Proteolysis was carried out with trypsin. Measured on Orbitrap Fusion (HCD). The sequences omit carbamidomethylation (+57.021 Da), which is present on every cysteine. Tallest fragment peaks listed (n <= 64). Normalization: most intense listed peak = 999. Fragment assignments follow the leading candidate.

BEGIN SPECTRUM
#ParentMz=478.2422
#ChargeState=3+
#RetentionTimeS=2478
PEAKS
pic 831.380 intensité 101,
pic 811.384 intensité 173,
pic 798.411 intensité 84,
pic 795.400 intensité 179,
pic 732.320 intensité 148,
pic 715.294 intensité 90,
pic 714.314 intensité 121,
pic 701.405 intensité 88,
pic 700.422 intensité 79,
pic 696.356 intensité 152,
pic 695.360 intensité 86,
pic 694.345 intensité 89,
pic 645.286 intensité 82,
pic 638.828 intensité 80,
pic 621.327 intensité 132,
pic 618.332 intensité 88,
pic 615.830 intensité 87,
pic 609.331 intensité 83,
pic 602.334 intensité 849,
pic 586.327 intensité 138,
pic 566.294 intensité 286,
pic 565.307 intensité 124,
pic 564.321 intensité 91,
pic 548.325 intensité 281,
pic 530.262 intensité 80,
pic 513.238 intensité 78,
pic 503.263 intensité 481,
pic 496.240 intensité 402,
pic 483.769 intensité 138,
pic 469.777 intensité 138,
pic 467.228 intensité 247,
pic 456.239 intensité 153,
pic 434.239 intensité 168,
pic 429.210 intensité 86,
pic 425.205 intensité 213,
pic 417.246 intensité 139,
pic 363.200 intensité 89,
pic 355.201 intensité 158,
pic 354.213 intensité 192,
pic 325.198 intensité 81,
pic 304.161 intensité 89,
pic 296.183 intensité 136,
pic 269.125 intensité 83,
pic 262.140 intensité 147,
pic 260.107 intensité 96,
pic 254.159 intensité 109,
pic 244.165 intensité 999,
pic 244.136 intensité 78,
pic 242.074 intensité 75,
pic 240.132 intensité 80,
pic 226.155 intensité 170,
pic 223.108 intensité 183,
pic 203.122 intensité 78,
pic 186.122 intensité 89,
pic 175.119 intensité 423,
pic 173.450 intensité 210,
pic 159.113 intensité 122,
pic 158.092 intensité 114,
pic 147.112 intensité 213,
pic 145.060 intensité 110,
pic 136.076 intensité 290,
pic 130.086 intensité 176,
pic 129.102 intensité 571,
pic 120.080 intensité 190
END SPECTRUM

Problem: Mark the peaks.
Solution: 147.112 y1; 244.165 y2; 503.263 y4; 602.334 y5; 701.405 y6; 186.122 b2; 429.210 b4; 530.262 b5; 645.286 b6; 732.320 b7; 831.380 b8; 129.102 y1-H2O; 130.086 y1-NH3; 226.155 y2-H2O; 354.213 y3-H2O; 355.201 y3-NH3; 513.238 b5-NH3; 714.314 b7-H2O; 715.294 b7-NH3

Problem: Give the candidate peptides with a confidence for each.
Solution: GKENTDSVVMQPK [confident, 99%]

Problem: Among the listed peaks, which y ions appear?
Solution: y1, y2, y4, y5 and y6.

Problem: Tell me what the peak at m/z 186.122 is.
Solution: Identity of m/z 186.122: b2 - the first 2 residues (GK), charge 1+.